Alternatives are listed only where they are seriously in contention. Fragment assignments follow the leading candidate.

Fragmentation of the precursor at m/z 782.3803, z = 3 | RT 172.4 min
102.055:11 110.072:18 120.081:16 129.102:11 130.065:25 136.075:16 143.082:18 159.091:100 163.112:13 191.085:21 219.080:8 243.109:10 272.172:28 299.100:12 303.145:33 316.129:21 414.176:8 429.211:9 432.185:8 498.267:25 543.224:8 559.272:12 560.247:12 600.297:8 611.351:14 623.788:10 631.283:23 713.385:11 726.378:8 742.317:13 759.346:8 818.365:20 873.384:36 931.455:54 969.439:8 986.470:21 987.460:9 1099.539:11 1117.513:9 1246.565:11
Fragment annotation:
102.055 imm E
110.072 imm H
120.081 imm F
159.091 imm W
191.085 a2
219.080 b2
243.109 internal NQ
303.145 y2
316.129 internal WE
414.176 y3-H2O
429.211 internal IWE
432.185 y3
543.224 y4-NH3
559.272 b10++
560.247 y4
623.788 b11++
631.283 y5
742.317 y6-NH3
759.346 y6
818.365 b8
873.384 y7
931.455 b9
969.439 y8-NH3
986.470 y8
1099.539 y9
1246.565 b11
Hits:
1. SMGGKEDLIWELLNQAQEHF | high
Molecular formula: C104H157N27O33S
Precursor mass error: +1.4 ppm
Share of listed intensity explained: 71%
Backbone bonds with an ion: 12 of 19
Source protein: Serotransferrin (TF, P02787)
Species: Homo sapiens
Measured neutral mass: 2344.119 Da

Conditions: The biological source of the sample is Homo sapiens. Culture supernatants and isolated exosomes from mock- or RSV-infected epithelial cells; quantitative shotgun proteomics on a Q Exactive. Fragmented by HCD.